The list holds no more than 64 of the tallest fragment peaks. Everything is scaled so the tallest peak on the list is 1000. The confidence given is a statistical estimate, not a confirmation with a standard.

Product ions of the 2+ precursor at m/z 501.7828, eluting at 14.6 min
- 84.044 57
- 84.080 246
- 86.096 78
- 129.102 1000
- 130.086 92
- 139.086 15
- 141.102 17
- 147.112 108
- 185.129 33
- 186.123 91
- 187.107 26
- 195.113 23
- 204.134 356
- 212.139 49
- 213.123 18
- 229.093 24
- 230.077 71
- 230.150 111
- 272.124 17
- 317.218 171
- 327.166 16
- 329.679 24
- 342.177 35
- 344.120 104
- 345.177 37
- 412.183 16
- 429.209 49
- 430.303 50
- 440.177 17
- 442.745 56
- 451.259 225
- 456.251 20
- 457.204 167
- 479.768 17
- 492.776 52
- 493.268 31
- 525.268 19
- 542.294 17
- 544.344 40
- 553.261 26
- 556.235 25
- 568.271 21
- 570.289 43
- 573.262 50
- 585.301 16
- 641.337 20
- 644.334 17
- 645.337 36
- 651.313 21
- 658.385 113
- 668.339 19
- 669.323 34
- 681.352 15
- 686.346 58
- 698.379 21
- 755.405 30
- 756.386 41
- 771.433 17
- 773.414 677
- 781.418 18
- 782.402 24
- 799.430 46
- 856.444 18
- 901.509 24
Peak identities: y1 (147.112), y2 (204.134), y3 (317.218), y4 (430.303), y5 (544.344), y6 (658.385), y7 (773.414), y8 (901.509), y8^2+ (451.259), b2 (230.150), b3 (345.177), b5 (573.262), b6 (686.346), b7 (799.430), b8 (856.444), y1-H2O (129.102), y1-NH3 (130.086), y2-H2O (186.123), y2-NH3 (187.107), y7-H2O (755.405), y7-NH3 (756.386), y8-NH3^2+ (442.745), b2-H2O (212.139), b2-NH3 (213.123), b3-H2O (327.166), b5-NH3 (556.235), b6-H2O (668.339), b6-NH3 (669.323), b7-H2O (781.418), b7-NH3 (782.402), a7 (771.433), precursor-H2O^2+ (492.776), precursor-NH3^2+ (493.268), internal NN (229.093), internal DN (230.077), internal NNL (342.177), internal DNN (344.120), internal DNNL (457.204), Imm-K-NH3 (84.080), Imm-L/I (86.096)
Best match: TKDNNLLGK
Probability: 0.99
Modifications: none
Theoretical neutral mass: 1001.5506 Da
Backbone bonds with an ion: 8 of 8
Precursor neutral mass: 1001.551 Da
Order taken from the database: none

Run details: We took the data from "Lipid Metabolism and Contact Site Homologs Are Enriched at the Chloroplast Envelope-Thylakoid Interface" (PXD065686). Taxon: Lathyrus oleraceus. Recorded for this sample: material: chloroplast membrane fraction; extract: sucrose gradient membrane fraction, in-gel tryptic digest. The digest was prepared with trypsin. The spectra were recorded on Orbitrap Eclipse.